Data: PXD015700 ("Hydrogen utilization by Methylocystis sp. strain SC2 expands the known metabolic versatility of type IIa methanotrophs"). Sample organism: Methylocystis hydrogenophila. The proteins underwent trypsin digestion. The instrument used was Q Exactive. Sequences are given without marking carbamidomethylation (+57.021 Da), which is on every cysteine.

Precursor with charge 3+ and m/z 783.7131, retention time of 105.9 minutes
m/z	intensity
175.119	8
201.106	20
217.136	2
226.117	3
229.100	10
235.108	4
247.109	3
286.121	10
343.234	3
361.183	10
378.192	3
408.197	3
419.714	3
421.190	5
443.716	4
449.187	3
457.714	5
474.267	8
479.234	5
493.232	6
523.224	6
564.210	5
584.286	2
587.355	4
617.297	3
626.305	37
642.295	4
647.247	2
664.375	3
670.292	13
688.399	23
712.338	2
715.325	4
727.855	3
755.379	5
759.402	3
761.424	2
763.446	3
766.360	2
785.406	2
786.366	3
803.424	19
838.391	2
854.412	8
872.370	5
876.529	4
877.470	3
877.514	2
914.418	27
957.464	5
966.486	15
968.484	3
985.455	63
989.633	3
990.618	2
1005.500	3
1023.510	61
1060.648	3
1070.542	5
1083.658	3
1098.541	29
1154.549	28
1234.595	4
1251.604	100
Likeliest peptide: AQAHDFIMALPMGYDTLLGER (prob. 0.99)
Molecular formula: C104H161N27O31S2; Theoretical neutral mass: 2348.1293 Da; Precursor mass error: -5.0 ppm; Cleavages seen: 15 of 20; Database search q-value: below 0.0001; Residues whose order the peaks leave open: A1-H4, I7-M8, G19-E20
Fragment assignments:
175.119	8	y1
201.106	20	internal PM-CO
217.136	2	unknown
226.117	3	unknown
229.100	10	internal PM
235.108	4	unknown
247.109	3	unknown
286.121	10	internal PMG
343.234	3	unknown
361.183	10	y3
378.192	3	unknown
408.197	3	b4
419.714	3	unknown
421.190	5	unknown
443.716	4	unknown
449.187	3	internal PMGY
457.714	5	b8^2
474.267	8	y4
479.234	5	unknown
493.232	6	b9^2
523.224	6	b5
564.210	5	internal PMGYD
584.286	2	unknown
587.355	4	y5
617.297	3	y11-H2O^2
626.305	37	y11^2
642.295	4	a6
647.247	2	unknown
664.375	3	unknown
670.292	13	b6
688.399	23	y6
712.338	2	unknown
715.325	4	unknown
727.855	3	unknown
755.379	5	unknown
759.402	3	unknown
761.424	2	unknown
763.446	3	unknown
766.360	2	unknown
785.406	2	unknown
786.366	3	unknown
803.424	19	y7
838.391	2	unknown
854.412	8	unknown
872.370	5	unknown
876.529	4	unknown
877.470	3	unknown
877.514	2	unknown
914.418	27	b8
957.464	5	a9
966.486	15	y8
968.484	3	unknown
985.455	63	b9
989.633	3	unknown
990.618	2	unknown
1005.500	3	y9-H2O
1023.510	61	y9
1060.648	3	unknown
1070.542	5	a10
1083.658	3	unknown
1098.541	29	b10
1154.549	28	y10
1234.595	4	unknown
1251.604	100	y11